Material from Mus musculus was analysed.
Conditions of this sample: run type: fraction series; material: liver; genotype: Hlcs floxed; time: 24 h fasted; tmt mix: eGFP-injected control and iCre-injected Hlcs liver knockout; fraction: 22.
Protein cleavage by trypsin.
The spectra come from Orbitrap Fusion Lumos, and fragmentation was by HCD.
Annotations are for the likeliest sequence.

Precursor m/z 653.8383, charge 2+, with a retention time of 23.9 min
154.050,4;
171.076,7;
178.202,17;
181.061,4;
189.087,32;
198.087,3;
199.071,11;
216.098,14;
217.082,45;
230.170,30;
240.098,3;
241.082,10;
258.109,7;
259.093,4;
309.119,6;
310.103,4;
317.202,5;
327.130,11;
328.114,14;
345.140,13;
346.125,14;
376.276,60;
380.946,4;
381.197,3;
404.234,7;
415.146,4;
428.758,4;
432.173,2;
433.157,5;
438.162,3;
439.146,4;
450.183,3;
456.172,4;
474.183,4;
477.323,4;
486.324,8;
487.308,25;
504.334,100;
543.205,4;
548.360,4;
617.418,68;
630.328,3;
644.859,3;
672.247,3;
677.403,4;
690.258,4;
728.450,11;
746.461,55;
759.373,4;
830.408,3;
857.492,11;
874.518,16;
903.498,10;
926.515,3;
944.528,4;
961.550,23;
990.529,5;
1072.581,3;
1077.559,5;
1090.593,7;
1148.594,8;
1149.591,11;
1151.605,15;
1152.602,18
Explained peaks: 376.276 is y1+, 504.334 is y2+, 617.418 is y3+, 746.461 is y4+, 874.518 is y5+, 961.550 is y6+, 1090.593 is y7+, 217.082 is b2+, 346.125 is b3+, 433.157 is b4+, 690.258 is b6+, 486.324 is y2-H2O+, 487.308 is y2-NH3+, 728.450 is y4-H2O+, 857.492 is y5-NH3+, 428.758 is y5-H2O++, 944.528 is y6-NH3+, 1072.581 is y7-H2O+, 199.071 is b2-H2O+, 328.114 is b3-H2O+, 415.146 is b4-H2O+, 543.205 is b5-H2O+, 672.247 is b6-H2O+, 189.087 is a2+, 198.087 is SQ-H2O internal, 216.098 is SQ internal, 240.098 is QE-H2O internal, 241.082 is EE-H2O internal, 258.109 is QE internal, 259.093 is EE internal, 327.130 is ESQ-H2O internal, 345.140 is ESQ internal, 474.183 is EESQ internal, 230.170 is tag ion
Likeliest peptide: SEESQEIQK(+229.16) (very high, 99%)
Formula: C51[13C]4H92N13[15N]O22
Monoisotopic mass: 1305.6615 Da
Share of listed intensity explained: 78%
Bond coverage: 7 of 8
From protein: Rho-associated protein kinase 2 (Rock2, P70336)
Position in protein: 439-447
Taxon: Mus musculus
Observed mass: 1305.662 Da